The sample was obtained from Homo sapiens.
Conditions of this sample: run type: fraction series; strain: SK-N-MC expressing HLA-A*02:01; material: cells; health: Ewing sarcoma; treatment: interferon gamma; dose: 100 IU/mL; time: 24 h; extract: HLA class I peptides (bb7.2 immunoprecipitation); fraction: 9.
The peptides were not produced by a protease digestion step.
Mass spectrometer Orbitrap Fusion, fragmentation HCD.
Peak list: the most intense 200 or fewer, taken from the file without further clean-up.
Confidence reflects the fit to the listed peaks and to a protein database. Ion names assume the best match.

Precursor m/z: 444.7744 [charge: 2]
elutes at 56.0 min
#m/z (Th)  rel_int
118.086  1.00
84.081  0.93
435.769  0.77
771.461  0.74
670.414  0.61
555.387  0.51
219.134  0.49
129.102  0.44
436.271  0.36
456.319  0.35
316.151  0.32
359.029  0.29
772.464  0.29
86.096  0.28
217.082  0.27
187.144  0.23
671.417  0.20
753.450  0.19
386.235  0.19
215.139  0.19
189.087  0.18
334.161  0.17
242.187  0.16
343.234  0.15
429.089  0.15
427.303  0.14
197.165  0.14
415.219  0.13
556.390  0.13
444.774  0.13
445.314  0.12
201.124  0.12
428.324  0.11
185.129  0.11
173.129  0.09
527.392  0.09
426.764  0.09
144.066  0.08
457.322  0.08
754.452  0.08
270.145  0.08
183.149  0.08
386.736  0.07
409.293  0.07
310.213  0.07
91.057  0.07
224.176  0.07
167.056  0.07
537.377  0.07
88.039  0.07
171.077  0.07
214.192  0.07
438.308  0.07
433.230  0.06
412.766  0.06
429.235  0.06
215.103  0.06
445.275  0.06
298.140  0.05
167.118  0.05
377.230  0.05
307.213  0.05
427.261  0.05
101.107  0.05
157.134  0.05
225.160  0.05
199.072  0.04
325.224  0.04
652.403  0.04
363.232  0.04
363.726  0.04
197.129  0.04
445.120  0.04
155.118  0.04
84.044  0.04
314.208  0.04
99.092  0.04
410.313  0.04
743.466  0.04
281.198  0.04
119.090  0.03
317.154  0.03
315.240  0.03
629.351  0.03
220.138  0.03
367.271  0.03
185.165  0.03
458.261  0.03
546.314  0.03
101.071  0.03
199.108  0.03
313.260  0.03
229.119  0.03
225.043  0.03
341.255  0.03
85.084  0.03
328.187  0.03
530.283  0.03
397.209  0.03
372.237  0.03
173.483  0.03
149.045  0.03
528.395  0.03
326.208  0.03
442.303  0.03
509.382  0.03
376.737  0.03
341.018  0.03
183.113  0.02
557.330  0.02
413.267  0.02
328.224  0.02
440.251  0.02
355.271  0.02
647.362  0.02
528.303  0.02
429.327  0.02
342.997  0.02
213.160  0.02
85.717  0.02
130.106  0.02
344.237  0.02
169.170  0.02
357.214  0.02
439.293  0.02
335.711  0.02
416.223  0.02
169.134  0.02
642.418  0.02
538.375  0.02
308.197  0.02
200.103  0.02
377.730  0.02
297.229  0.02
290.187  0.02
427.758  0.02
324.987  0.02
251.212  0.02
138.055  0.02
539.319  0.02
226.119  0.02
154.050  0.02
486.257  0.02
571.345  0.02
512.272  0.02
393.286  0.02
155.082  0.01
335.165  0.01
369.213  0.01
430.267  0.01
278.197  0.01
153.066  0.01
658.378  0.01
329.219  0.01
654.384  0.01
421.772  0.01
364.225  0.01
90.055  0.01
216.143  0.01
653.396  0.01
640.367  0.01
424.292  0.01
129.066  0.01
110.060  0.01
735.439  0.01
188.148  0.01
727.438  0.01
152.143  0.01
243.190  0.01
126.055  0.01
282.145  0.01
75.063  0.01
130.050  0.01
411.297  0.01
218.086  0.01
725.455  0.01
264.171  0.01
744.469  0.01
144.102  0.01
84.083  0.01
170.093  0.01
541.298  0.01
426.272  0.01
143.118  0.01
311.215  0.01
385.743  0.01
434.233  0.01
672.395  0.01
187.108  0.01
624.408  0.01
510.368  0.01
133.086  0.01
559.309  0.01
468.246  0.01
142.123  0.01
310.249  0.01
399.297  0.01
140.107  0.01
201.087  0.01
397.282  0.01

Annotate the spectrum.
  84.081 K-17 immonium
  85.084 K-17 immonium 13C
  86.096 L/I immonium
  88.039 D immonium
  101.107 a1
  118.086 y1
  119.090 y1 13C
  185.165 internal IV-28
  187.108 internal VD-28
  187.144 internal LT-28
  188.148 internal LT-28 13C
  189.087 internal DT-28
  197.129 internal LT-18
  199.072 internal DT-18
  201.124 y2-18
  213.160 internal IV
  214.192 a2
  215.103 internal VD
  215.139 internal LT
  216.143 internal LT 13C
  217.082 internal DT
  218.086 internal DT 13C
  219.134 y2
  220.138 y2 13C
  224.176 b2-18
  225.160 b2-17
  242.187 b2
  243.190 b2 13C
  278.197 b5^2
  310.213 internal LTI-18
  311.215 internal LTI-18 13C
  314.208 internal TIV
  315.240 a3
  316.151 y3-18
  317.154 y3-18 13C
  325.224 b3-18
  326.208 b3-17
  328.187 internal IVD
  328.224 internal LTI
  334.161 y3
  335.165 y3 13C
  335.711 b6^2
  343.234 b3
  344.237 b3 13C
  377.230 b7-18^2
  377.730 b7-18^2 13C
  386.235 b7^2
  386.736 b7^2 13C
  415.219 y4-18
  416.223 y4-18 13C
  428.324 a4
  429.235 internal TIVD
  429.327 a4 13C
  433.230 y4
  434.233 y4 13C
  435.769 parent-18^2
  436.271 parent-18^2 13C
  438.308 b4-18
  439.293 b4-17
  444.774 parent^2
  445.275 parent^2 13C
  456.319 b4
  457.322 b4 13C
  527.392 a5
  528.303 y5-18
  528.395 a5 13C
  537.377 b5-18
  546.314 y5
  555.387 b5
  556.390 b5 13C
  629.351 y6-18
  642.418 a6
  647.362 y6
  652.403 b6-18
  670.414 b6
  671.417 b6 13C
  743.466 a7
  744.469 a7 13C
  753.450 b7-18
  754.452 b7-18 13C
  771.461 b7
  772.464 b7 13C

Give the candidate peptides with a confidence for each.
KLTIVDTV (secure, 99%)

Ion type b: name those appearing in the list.
b2, b3, b4, b5, b6 and b7.